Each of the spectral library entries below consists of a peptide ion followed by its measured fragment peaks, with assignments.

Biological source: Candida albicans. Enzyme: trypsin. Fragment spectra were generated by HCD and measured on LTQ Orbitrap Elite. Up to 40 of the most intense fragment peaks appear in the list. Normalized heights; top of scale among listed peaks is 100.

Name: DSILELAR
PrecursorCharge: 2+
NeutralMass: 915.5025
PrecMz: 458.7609
mz: [120.082,129.103,130.087,136.076,143.119,144.082,147.114,155.119,171.093,173.130,175.072,175.120,183.114,183.150,185.166,199.109,199.181,200.140,203.067,211.145,213.161,215.140,228.135,243.135,247.145,248.163,272.173,298.142,345.215,359.242,478.280,488.285,492.259,579.328,601.370,605.370,692.413,704.438,714.454,775.377]
RelativeIntensity: [88,40,24,40,26,82,44,15,17,24,21,61,19,18,99,15,19,19,16,20,35,16,31,16,20,19,33,21,99,25,24,53,17,36,100,14,27,27,19,25]
ion: [null,null,null,null,null,null,null,null,null,null,"a(2)","y(1)",null,null,null,null,null,null,"b(2)",null,null,null,null,null,null,null,null,"b(3)-H2O",null,"y(3)",null,"y(4)",null,null,"y(5)",null,null,null,"y(6)",null]
Assignment confidence: confident, 99%

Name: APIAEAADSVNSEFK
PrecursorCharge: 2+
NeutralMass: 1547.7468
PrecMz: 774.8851
mz: [120.082,129.103,130.087,136.076,141.103,147.114,159.114,169.098,175.120,183.150,187.109,200.141,201.088,211.145,225.125,228.135,234.146,243.135,264.172,282.183,294.183,342.205,353.220,385.192,411.227,429.237,434.263,482.263,510.264,624.302,777.446,810.405,925.431,978.516,996.468,1067.506,1196.550,1252.629,1267.587,1323.662]
RelativeIntensity: [17,30,13,26,60,25,21,100,13,46,23,27,15,26,15,17,15,17,11,58,21,19,27,19,45,17,17,15,13,19,37,20,16,17,28,36,25,14,42,13]
ion: ["immonium F","y(1)-H2O","y(1)-NH3",null,"a(2)","y(1)","int(SV-CO)","b(2)",null,"int(PI-CO)","int(SV)",null,"int(AE)","int(PI)",null,null,null,null,"b(3)-H2O","b(3)","y(2)",null,"b(4)",null,"int(PIAE)",null,null,"b(5)","y(4)","y(5)",null,"y(7)","y(8)",null,"y(9)","y(10)","y(11)",null,"y(12)",null]
Assignment confidence: confident, 99%

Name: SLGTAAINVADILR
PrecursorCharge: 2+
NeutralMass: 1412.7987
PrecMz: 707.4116
mz: [120.082,129.103,136.076,157.135,159.078,159.093,169.171,173.130,175.120,185.129,197.166,199.182,201.125,212.104,225.161,230.115,254.151,258.146,288.204,301.157,341.184,354.204,359.196,394.211,401.290,412.221,430.273,483.258,516.318,587.355,686.424,789.418,790.439,799.413,800.468,871.509,913.552,984.589,1055.627,1213.697]
RelativeIntensity: [19,10,10,11,13,23,10,100,30,8,22,10,45,20,23,11,9,17,9,11,13,12,8,13,29,18,19,16,9,29,18,24,8,18,72,15,55,59,41,34]
ion: [null,null,null,"int(AI-CO)","int(GT)",null,null,"a(2)","y(1)","int(AI)",null,null,"b(2)","int(GTA-H2O)",null,"int(GTA)",null,"b(3)","y(2)",null,"b(4)-H2O",null,"b(4)",null,"y(3)","b(5)-H2O",null,"b(6)-H2O","y(4)","y(5)","y(6)",null,null,null,"y(7)",null,"y(8)","y(9)","y(10)","y(12)"]
Assignment confidence: confident, 99%

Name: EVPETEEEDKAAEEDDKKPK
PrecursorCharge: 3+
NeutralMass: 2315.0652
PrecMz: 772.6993
mz: [102.056,129.103,147.113,156.103,183.114,199.109,201.124,211.108,226.156,227.104,229.120,231.099,244.131,244.167,328.151,372.264,457.195,500.358,586.239,615.387,690.660,696.663,774.413,816.387,816.899,830.309,859.478,880.918,913.913,922.437,922.915,931.442,958.408,987.462,988.496,995.963,1035.481,1044.493,1059.537,1130.572]
RelativeIntensity: [11,53,9,8,32,39,100,7,15,45,14,8,7,61,14,11,8,14,6,6,21,75,49,12,6,10,6,8,8,8,27,39,6,7,8,15,6,43,12,10]
ion: ["a(1)","y(1)-H2O","y(1)",null,null,"int(PE-CO)","a(2)","b(2)-H2O","y(2)-H2O","int(PE)","b(2)","int(ET)","int(DK)","y(2)","int(PET)","y(3)","int(PETE)","y(4)","int(PETEE)","y(5)",null,"y(18)+++",null,null,null,null,null,"y(15)++",null,"y(16)-H2O++",null,"y(16)++",null,null,"y(8)","y(17)++","y(18)-H2O++","y(18)++","y(9)","y(10)"]
Assignment confidence: confident, 99%